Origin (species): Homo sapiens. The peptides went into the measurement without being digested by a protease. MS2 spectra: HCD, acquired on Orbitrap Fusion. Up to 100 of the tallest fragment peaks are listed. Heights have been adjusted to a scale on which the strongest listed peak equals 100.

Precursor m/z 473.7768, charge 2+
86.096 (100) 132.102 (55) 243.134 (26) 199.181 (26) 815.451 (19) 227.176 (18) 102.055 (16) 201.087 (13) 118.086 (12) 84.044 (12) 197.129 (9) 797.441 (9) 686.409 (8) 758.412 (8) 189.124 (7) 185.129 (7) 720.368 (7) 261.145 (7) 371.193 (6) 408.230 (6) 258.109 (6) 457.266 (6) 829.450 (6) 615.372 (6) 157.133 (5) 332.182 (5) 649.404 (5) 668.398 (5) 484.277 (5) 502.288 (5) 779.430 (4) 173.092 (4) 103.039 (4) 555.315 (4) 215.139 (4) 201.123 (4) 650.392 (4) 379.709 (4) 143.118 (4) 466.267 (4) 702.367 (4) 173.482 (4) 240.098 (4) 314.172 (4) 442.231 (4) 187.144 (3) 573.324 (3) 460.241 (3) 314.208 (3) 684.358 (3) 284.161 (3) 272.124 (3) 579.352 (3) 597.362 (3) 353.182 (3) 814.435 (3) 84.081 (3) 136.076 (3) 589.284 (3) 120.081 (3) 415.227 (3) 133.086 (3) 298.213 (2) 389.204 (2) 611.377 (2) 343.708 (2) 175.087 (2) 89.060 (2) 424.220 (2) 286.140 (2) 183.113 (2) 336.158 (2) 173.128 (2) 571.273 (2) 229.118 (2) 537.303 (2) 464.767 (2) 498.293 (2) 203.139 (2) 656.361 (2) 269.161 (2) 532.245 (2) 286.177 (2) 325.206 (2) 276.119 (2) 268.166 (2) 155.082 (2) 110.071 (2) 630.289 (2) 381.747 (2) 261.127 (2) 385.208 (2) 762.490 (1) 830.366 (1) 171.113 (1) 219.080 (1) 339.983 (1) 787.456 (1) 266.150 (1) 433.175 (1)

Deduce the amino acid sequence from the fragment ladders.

Precursor at m/z 473.7768 and 2+, hence neutral mass 945.539 Da.

The y-ion series, read from the C-terminus, with a start of 19.018 (water plus a proton):
y1 132.102: +113.084 = L/I
y2 261.145: +129.043 = E
y3 332.182: +71.037 = A
Subtract the last y ion from the whole peptide (MH+): 614.36 = a gap of unknown composition

b ions read from the N-terminal end; the starting point is a proton (1.007):
b2 227.176: +226.169 = a gap consistent with L/I + L/I
b3 314.208: +87.032 = S
b5 502.288: +188.080 = possibly G + M, or S + T
b6 615.372: +113.084 = L/I
b7 686.409: +71.037 = A
b8 815.451: +129.042 = E
Final b -> MH+ less water: 113.08 = L/I

From these steps alone: [gap 226.169]S[gap 188.080]LAEL. Each L may be isoleucine.

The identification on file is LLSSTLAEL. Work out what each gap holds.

226.169: LL, 226.168 by calculation
188.080: ST, 188.080 by calculation
Whole peptide: calculated 945.538 Da, measured 945.539.

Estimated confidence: 99%
Assignments:
ion	m/z
y_1	132.10
y_2	261.15
y_3	332.18
b_2	227.18
b_3	314.21
b_5	502.29
b_6	615.37
b_7	686.41
b_8	815.45
y_2-18	243.13
y_3-18	314.17
y_7-18	702.37
b_5-18	484.28
b_6-18	597.36
b_7-18	668.40
b_8-18	797.44
a_2	199.18
a_8	787.46
prec-18^2	464.77
internal LA-28	157.13
internal AE-28	173.09
internal LS-28	173.13
internal LS-18	183.11
internal LA	185.13
internal TL-28	187.14
internal TL-18	197.13
internal AE	201.09
internal LS	201.12
internal TL	215.14
internal SST-18	258.11
internal TLA-18	268.17
internal SST	276.12
internal TLA	286.18
internal LSST	389.20
immonium E-18	84.04
immonium L/I	86.10
immonium E	102.06
Probable co-eluting peptide: LLVGDLM(ox)AV [z=2] - y_1 118.09, y_2 189.12, y_3 336.16, b_5 498.29, b_6 611.38, b_7 758.41, b_8 829.45